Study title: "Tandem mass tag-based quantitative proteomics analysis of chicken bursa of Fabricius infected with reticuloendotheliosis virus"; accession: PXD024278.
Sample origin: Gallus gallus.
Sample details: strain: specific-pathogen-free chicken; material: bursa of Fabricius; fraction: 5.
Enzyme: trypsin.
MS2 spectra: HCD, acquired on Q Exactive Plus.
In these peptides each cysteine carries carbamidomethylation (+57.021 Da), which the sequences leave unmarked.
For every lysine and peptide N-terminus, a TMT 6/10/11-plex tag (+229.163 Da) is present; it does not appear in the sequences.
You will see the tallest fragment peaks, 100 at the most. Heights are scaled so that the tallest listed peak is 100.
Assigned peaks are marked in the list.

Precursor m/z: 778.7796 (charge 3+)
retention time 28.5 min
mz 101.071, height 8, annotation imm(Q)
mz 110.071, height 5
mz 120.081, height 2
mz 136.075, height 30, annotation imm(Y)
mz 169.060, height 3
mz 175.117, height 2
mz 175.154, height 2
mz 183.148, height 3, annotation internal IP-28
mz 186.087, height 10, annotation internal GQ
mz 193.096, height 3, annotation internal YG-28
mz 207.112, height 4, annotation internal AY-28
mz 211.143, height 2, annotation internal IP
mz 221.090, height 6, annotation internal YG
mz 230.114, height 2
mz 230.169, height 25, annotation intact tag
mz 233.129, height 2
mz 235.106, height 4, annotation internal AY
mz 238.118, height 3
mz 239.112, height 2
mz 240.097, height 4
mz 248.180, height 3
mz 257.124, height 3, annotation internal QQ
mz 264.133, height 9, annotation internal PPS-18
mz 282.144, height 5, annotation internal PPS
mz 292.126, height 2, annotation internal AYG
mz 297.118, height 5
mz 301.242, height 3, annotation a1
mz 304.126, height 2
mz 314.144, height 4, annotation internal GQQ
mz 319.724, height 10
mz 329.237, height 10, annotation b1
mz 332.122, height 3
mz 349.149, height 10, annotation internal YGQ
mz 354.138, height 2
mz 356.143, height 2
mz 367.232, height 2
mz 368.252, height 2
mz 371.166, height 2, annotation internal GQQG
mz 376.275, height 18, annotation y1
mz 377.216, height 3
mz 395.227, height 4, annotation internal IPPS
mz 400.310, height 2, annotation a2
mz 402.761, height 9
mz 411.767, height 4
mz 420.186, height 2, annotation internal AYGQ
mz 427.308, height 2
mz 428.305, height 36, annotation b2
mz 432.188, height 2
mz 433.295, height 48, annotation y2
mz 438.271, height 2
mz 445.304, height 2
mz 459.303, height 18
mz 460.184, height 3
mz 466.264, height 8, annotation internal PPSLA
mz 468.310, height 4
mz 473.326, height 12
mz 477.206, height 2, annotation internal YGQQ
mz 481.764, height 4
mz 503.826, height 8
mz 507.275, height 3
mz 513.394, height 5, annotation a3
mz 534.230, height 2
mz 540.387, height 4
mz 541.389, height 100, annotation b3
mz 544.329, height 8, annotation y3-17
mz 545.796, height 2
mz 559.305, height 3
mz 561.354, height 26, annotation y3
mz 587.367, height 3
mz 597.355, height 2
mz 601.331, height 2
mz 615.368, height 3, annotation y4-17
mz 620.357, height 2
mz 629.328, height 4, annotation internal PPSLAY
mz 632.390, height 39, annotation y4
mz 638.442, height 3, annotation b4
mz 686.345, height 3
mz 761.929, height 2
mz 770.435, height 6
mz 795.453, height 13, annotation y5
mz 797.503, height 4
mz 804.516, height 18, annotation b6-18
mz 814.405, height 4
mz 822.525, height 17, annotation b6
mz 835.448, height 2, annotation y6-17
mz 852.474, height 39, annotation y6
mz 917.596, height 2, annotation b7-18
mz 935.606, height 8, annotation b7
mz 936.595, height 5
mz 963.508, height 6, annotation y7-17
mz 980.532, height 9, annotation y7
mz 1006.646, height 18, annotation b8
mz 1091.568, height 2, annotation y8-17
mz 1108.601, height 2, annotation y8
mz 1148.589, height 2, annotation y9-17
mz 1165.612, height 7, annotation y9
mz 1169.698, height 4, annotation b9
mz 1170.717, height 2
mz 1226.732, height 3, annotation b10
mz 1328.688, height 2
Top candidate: VVIPPSLAYGQQGYAQGK
Match probability: 0.99
Other possibilities: none
Mods: only the fixed ones
Chemical formula: C102[13C]8H174N24[15N]2O29
Error: +0.9 ppm
Intensity explained: 77%
From protein: peptidylprolyl isomerase (FKBP7, A0A8V1A0X8)